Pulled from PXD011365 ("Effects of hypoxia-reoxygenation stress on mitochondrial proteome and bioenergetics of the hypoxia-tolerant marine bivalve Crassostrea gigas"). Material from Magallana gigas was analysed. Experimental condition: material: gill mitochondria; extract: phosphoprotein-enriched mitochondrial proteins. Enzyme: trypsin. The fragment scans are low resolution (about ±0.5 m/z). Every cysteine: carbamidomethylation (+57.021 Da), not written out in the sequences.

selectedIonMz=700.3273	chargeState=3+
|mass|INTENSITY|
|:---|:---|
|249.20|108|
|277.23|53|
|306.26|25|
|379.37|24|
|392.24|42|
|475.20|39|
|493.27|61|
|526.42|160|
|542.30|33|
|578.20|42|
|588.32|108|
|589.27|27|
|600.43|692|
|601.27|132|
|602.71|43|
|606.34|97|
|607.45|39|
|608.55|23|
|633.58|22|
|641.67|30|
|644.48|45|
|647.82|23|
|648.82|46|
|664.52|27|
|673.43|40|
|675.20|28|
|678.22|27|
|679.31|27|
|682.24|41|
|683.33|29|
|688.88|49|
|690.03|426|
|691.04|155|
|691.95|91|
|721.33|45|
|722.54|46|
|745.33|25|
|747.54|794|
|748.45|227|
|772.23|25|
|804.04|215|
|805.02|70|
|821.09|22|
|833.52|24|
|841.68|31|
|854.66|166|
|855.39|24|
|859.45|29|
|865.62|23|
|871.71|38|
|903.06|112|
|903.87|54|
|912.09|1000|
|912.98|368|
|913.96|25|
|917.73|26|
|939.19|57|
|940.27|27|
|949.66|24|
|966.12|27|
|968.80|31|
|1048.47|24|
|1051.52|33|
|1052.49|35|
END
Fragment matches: 306.26 [y(2)]; 1051.52 [y(8)]; 526.42 [y(8)++]; 690.03 [y(11)++]; 747.54 [y(12)++]; 804.04 [y(13)++]; 854.66 [y(14)++]; 912.09 [y(15)++]; 277.23 [b(2)]; 392.24 [b(3)]; 493.27 [b(4)]; 606.34 [b(5)]; 721.33 [b(6)]; 1048.47 [b(9)]; 903.06 [y(15)-H2O++]; 588.32 [b(5)-H2O]; 249.20 [a(2)]; 589.27 [b(5)-H2O M+1]; 607.45 [b(5) M+1]
Candidate sequences:
1. YIDTIDPDDPEYVKEMR [firm, 99%]
Mods: none
Monoisotopic mass: 2097.9565 Da
Explained intensity: 54%
Bond coverage: 7 of 16
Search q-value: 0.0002
Precursor neutral mass: 2097.960 Da